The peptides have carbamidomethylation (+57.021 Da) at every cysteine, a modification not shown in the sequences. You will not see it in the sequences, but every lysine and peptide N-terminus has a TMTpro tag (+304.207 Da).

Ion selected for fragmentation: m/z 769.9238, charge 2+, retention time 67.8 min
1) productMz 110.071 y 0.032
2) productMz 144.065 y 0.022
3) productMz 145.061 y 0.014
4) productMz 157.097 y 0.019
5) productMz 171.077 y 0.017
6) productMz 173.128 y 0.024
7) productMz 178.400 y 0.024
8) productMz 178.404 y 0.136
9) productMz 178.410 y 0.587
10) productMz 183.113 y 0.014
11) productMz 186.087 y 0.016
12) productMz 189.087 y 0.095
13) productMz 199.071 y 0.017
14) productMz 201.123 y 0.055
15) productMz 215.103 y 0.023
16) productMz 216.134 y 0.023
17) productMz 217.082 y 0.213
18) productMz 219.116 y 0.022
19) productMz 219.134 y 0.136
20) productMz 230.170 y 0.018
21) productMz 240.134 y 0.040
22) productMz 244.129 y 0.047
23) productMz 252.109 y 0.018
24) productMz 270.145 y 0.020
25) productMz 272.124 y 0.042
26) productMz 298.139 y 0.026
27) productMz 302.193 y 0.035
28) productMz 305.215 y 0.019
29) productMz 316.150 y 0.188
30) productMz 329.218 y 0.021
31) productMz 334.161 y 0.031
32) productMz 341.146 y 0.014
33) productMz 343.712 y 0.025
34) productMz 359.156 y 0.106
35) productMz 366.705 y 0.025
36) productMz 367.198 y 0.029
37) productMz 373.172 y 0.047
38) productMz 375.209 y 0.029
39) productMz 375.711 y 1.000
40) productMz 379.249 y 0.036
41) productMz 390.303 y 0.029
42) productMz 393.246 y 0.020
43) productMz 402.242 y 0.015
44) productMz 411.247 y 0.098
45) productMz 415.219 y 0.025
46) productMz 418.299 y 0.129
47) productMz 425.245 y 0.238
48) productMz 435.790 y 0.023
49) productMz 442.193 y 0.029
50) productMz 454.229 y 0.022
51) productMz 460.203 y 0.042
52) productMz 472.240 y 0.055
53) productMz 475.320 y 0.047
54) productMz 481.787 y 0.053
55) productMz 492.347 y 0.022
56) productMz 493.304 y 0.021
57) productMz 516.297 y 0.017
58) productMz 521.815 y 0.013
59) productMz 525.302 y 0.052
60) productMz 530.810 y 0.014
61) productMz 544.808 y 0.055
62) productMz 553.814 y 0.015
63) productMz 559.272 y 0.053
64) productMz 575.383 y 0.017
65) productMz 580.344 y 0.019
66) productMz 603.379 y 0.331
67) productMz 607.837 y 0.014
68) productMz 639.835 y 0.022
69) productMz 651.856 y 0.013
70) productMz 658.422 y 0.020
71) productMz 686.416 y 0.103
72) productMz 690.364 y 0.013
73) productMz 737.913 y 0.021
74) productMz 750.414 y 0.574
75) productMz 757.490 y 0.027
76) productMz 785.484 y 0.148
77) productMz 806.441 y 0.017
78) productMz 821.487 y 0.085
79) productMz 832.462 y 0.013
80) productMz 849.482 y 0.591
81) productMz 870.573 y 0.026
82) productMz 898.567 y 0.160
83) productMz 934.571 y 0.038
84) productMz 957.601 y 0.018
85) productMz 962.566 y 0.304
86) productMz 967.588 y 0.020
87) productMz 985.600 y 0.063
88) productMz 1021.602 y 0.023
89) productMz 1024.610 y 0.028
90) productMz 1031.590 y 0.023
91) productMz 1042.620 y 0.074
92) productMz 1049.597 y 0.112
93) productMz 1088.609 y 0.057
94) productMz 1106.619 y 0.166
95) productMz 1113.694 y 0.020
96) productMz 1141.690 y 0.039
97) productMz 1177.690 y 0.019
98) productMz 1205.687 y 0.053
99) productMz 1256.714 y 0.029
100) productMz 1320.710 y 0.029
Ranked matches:
1) LGQM[Oxidation]VLSGVDTV (confidence 0.99)
Theoretical neutral mass: 1537.8346 Da; Error: -1.0 ppm; Intensity explained: 53%; Bond coverage: 10 of 11; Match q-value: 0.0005; From protein: Perilipin-3 (PLIN3, O60664); Residues whose order the peaks leave open: T11-V12
Peak labels: 219.13 is y2 | 334.16 is y3 | 690.36 is y7 | 418.30 is b1 | 475.32 is b2 | 603.38 is b3 | 750.41 is b4 | 849.48 is b5 | 962.57 is b6 | 1049.60 is b7 | 1106.62 is b8 | 1205.69 is b9 | 1320.71 is b10 | 201.12 is y2-H2O | 316.15 is y3-H2O | 415.22 is y4-H2O | 472.24 is y5-H2O | 559.27 is y6-H2O | 686.42 is b4-CH4SO | 785.48 is b5-CH4SO | 832.46 is b5-NH3 | 898.57 is b6-CH4SO | 985.60 is b7-CH4SO | 1031.59 is b7-H2O | 1042.62 is b8-CH4SO | 1088.61 is b8-H2O | 1141.69 is b9-CH4SO | 1256.71 is b10-CH4SO | 390.30 is a1 | 575.38 is a3 | 821.49 is a5 | 934.57 is a6 | 1021.60 is a7 | 1177.69 is a9 | 244.13 is internal SGV | 272.12 is internal GVD | 359.16 is internal SGVD | 373.17 is internal GVDT | 305.22 is whole tag

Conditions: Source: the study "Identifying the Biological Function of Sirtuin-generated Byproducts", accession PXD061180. Taxon: Homo sapiens. Recorded for this sample: strain: HCT116; material: cell lysate; extract: soluble fraction after 48-58 °C heat gradient; multiplexed treatments: water control, O-acetyl-ADP-ribose, ADP-ribose, nicotinamide, NAD, AMP (1 mM each). Protease used: trypsin. Data were collected with HCD fragmentation on Orbitrap Fusion Lumos.